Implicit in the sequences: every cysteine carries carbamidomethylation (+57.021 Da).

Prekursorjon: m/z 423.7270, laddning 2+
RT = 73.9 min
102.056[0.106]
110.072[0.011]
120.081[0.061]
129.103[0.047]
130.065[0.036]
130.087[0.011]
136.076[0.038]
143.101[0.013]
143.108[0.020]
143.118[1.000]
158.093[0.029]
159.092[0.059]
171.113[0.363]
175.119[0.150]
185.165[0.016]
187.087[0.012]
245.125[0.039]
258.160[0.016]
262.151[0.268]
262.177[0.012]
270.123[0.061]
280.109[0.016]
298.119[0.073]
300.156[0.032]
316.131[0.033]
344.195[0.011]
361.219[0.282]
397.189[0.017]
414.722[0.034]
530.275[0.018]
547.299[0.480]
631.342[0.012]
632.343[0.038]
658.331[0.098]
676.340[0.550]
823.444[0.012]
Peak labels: 102.056: E immonium, 143.118: a2, 158.093: y1-NH3, 159.092: W immonium, 171.113: b2, 175.119: y1, 245.125: y2-NH3, 262.151: y2, 298.119: int EW-H2O, 300.156: b3, 316.131: int EW, 344.195: y3-NH3, 361.219: y3, 414.722: precursor-H2O(2+), 530.275: y4-NH3, 547.299: y4, 658.331: y5-H2O, 676.340: y5
Candidates: {"GLEWVSR": "very high"}
PTMs: none; Theoretical neutral mass: 845.4396 Da; Intensity explained: 89%; Bonds covered: 5 of 6; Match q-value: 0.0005; Observed mass: 845.439 Da

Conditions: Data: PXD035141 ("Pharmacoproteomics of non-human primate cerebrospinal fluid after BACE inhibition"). Material from Macaca mulatta was analysed. Recorded for this sample: material: cerebrospinal fluid. The protein sample was treated with trypsin for digestion. Instrument = Q Exactive; fragmentation = HCD.